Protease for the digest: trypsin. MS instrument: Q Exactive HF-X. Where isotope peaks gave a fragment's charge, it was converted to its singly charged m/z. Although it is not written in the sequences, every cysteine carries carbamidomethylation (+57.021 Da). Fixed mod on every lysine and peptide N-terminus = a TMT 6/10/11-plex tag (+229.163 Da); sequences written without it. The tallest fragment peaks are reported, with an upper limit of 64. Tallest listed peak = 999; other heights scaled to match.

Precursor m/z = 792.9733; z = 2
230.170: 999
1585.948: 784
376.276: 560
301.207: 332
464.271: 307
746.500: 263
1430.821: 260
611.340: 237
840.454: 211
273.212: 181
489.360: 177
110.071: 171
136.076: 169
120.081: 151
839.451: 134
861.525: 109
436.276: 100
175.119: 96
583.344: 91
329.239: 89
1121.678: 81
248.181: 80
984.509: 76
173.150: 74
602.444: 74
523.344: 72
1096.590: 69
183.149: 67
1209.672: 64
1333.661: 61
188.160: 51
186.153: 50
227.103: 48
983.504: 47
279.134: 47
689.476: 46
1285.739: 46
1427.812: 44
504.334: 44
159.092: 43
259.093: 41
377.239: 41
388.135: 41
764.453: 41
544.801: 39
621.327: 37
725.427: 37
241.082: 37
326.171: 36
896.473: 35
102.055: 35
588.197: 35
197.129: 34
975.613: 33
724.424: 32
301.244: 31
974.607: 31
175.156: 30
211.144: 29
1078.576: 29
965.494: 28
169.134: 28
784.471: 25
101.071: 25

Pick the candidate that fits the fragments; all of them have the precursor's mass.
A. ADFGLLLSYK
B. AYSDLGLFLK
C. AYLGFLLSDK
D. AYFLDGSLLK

AYFLDGSLLK, candidate D.

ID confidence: secure, 99%
Explained peaks: whole tag (230.170), y1 (376.276), b1 (301.207), b2 (464.271), y5 (746.500), b3 (611.340), a1 (273.212), y2 (489.360), imm(Y) (136.076), imm(F) (120.081), b5 (839.451), y6 (861.525), a2 (436.276), a3 (583.344), y8 (1121.678), y3 (602.444), b8 (1096.590), b9 (1209.672), b7 (983.504), y4 (689.476), b6 (896.473), y7 isotope (975.613), b4 (724.424), y7 (974.607), b8-H2O (1078.576), b7-H2O (965.494)